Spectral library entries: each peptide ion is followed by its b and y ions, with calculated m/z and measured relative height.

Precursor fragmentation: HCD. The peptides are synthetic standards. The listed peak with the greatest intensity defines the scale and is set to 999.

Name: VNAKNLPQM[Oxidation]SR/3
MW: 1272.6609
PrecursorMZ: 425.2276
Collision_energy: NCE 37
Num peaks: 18
175.119 338 y(1)
214.119 258 b(2)
262.151 260 y(2)
269.126 11 y(4)^2
285.156 102 b(3)
317.652 237 y(5)^2
409.186 270 y(3)
413.251 32 b(4)
495.263 86 y(8)^2
527.294 230 b(5)
530.782 12 y(9)^2
537.245 326 y(4)
587.803 10 y(10)^2
634.298 999 y(5)
640.378 85 b(6)
747.382 185 y(6)
861.425 242 y(7)
989.520 26 y(8)

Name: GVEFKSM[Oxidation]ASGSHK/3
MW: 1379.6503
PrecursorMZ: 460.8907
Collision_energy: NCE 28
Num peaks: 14
147.113 54 y(1)
157.097 303 b(2)
284.172 23 y(2)
286.140 43 b(3)
428.225 48 y(4)
474.732 127 y(9)^2
515.257 59 y(5)
548.266 455 y(10)^2
549.250 29 b(11)^2
586.294 55 y(6)
612.788 999 y(11)^2
617.780 25 b(12)^2
820.362 128 y(8)
948.457 25 y(9)

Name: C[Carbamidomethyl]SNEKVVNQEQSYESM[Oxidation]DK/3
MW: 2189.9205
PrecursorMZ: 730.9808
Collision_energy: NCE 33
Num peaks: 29
147.113 90 y(1)
248.070 280 b(2)
262.140 173 y(2)
359.663 45 b(6)^2
362.113 140 b(3)
409.175 161 y(3)
466.219 117 b(8)^2
491.155 347 b(4)
496.207 681 y(4)
530.248 222 b(9)^2
594.769 140 b(10)^2
619.250 217 b(5)
625.250 544 y(5)
702.315 98 b(12)^2
718.319 530 b(6)
788.313 571 y(6)
817.387 621 b(7)
850.893 24 y(14)^2
875.345 999 y(7)
915.415 80 y(15)^2
931.430 291 b(8)
972.436 60 y(16)^2
1003.404 459 y(8)
1015.952 19 y(17)^2
1059.489 98 b(9)
1132.446 255 y(9)
1188.531 98 b(10)
1260.505 24 y(10)
1374.548 46 y(11)

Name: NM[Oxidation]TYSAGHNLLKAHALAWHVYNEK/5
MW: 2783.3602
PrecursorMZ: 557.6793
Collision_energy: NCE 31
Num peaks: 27
147.113 445 y(1)
262.086 725 b(2)
276.155 89 y(2)
363.133 93 b(3)
390.198 162 y(3)
395.198 301 y(6)^2
456.567 184 y(11)^3
480.246 234 y(12)^3
488.238 67 y(7)^2
522.944 130 y(13)^3
523.756 128 y(8)^2
553.262 907 y(4)
560.639 154 y(14)^3
580.295 219 b(16)^3
580.298 219 y(9)^2
615.817 347 y(10)^2
636.348 490 y(16)^3
652.330 875 y(5)
684.346 380 y(11)^2
701.041 262 y(18)^3
719.865 333 y(12)^2
724.720 312 y(19)^3
753.731 999 y(20)^3
789.389 292 y(6)
808.085 177 y(21)^3
1046.505 101 y(8)
1159.589 109 y(9)

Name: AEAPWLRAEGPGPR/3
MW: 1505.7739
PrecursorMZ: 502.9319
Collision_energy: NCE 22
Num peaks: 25
201.087 384 b(2)
213.627 7 y(4)^2
242.137 6 y(5)^2
272.124 144 b(3)
329.193 2 y(3)
369.177 2 b(4)
412.724 11 b(7)^2
420.228 29 y(8)^2
426.246 13 y(4)
448.243 3 b(8)^2
476.770 31 y(9)^2
483.267 35 y(5)
512.764 9 b(9)^2
541.275 5 b(10)^2
555.256 2 b(5)
569.809 75 y(10)^2
612.310 6 y(6)
618.336 977 y(11)^2
653.854 999 y(12)^2
668.340 4 b(6)
683.347 7 y(7)
718.376 76 y(13)^2
824.441 6 b(7)
1024.521 1 b(9)
1081.542 2 b(10)

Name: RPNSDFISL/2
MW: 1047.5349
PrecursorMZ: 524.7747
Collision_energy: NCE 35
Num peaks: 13
132.102 352 y(1)
219.134 749 y(2)
254.161 28 b(2)
285.635 22 b(5)^2
332.218 8 y(3)
359.169 14 b(6)^2
368.204 9 b(3)
455.236 15 b(4)
459.227 47 b(8)^2
570.263 711 b(5)
717.331 999 b(6)
830.416 539 b(7)
917.448 131 b(8)

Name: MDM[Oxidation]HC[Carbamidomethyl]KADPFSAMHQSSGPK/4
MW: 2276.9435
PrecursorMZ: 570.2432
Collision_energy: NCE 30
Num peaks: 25
147.113 223 y(1)
244.166 67 y(2)
247.075 68 b(2)
301.187 54 y(3)
370.688 150 y(7)^2
410.151 117 b(6)^2
425.205 211 y(12)^3
445.669 80 b(7)^2
475.251 130 y(5)
503.183 673 b(8)^2
515.243 238 y(10)^2
583.268 104 y(16)^3
588.777 169 y(11)^2
603.310 265 y(6)
628.954 163 y(17)^3
637.303 999 y(12)^2
677.966 154 y(18)^3
694.817 128 y(13)^2
704.278 67 b(12)^2
716.308 338 y(19)^3
740.369 249 y(7)
769.798 72 b(13)^2
871.409 91 y(8)
942.446 91 y(9)
1029.478 76 y(10)

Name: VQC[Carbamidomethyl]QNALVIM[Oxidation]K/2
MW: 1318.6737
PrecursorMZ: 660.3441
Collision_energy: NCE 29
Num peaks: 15
147.113 330 y(1)
228.134 874 b(2)
294.148 554 y(2)
388.165 260 b(3)
407.232 493 y(3)
506.301 437 y(4)
546.781 282 y(9)^2
610.810 199 y(10)^2
619.385 282 y(5)
690.422 232 y(6)
804.465 308 y(7)
814.388 66 b(7)
932.523 204 y(8)
1092.554 999 y(9)
1173.575 86 b(10)

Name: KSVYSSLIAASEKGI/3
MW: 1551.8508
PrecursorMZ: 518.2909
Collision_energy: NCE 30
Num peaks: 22
132.102 497 y(1)
159.113 17 y(3)^2
189.123 28 y(2)
267.150 19 y(5)^2
302.669 48 y(6)^2
317.218 264 y(3)
338.187 32 y(7)^2
394.729 27 y(8)^2
439.753 33 b(8)^2
446.261 97 y(4)
475.271 24 b(9)^2
478.266 28 b(4)
533.293 439 y(5)
565.298 56 b(5)
604.330 516 y(6)
652.330 266 b(6)
675.367 698 y(7)
711.385 30 b(14)^2
765.414 999 b(7)
788.451 109 y(8)
878.498 299 b(8)
949.535 77 b(9)

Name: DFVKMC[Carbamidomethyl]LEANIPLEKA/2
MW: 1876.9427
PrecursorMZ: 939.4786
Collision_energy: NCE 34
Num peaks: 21
218.150 350 y(2)
263.103 608 b(2)
347.193 150 y(3)
362.171 133 b(3)
460.277 76 y(4)
557.329 999 y(5)
621.307 168 b(5)
661.318 53 b(11)^2
670.413 71 y(6)
758.897 87 y(13)^2
781.337 101 b(6)
855.493 62 y(8)
894.421 53 b(7)
984.536 51 y(9)
1023.464 76 b(8)
1094.501 53 b(9)
1097.620 49 y(10)
1208.544 130 b(10)
1257.651 96 y(11)
1321.628 65 b(11)
1388.691 72 y(12)

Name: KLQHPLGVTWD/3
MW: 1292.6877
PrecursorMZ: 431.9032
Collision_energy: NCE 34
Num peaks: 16
134.045 999 y(1)
242.186 64 b(2)
254.156 22 b(4)^2
302.682 33 b(5)^2
320.124 46 y(2)
359.224 71 b(6)^2
370.245 29 b(3)
387.735 324 b(7)^2
437.269 144 b(8)^2
487.793 46 b(9)^2
507.304 262 b(4)
604.357 15 b(5)
717.441 36 b(6)
774.462 73 b(7)
873.531 61 b(8)
974.578 30 b(9)

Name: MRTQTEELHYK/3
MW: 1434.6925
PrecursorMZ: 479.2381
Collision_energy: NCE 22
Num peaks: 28
147.113 171 y(1)
224.121 41 y(3)^2
259.131 117 b(4)^2
280.663 175 y(4)^2
288.149 90 b(2)
309.655 333 b(5)^2
310.176 347 y(2)
345.184 179 y(5)^2
374.176 207 b(6)^2
389.197 33 b(3)
409.706 101 y(6)^2
438.698 126 b(7)^2
447.235 424 y(3)
460.230 244 y(7)^2
495.240 45 b(8)^2
517.255 516 b(4)
560.319 523 y(4)
563.769 499 b(9)^2
574.783 95 y(9)^2
618.303 440 b(5)
645.301 206 b(10)^2
652.833 192 y(10)^2
689.362 999 y(5)
747.345 268 b(6)
818.404 437 y(6)
876.388 219 b(7)
919.452 200 y(7)
989.472 112 b(8)

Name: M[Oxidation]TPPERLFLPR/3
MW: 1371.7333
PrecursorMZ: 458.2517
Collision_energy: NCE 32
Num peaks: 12
175.119 42 y(1)
249.090 55 b(2)
272.172 33 y(2)
385.256 15 y(3)
401.258 46 y(6)^2
465.780 23 y(7)^2
514.306 699 y(8)^2
532.324 21 y(4)
562.832 999 y(9)^2
613.356 49 y(10)^2
645.408 26 y(5)
1027.605 6 y(8)

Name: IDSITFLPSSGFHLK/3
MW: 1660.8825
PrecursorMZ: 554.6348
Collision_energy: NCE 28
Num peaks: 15
147.113 145 y(1)
229.118 248 b(2)
260.197 49 y(2)
316.150 51 b(3)
436.735 632 y(8)^2
493.277 202 y(9)^2
617.335 73 y(11)^2
677.350 115 b(6)
688.378 103 y(6)
717.393 136 y(13)^2
774.906 120 y(14)^2
775.410 343 y(7)
872.462 999 y(8)
985.547 81 y(9)
1132.615 59 y(10)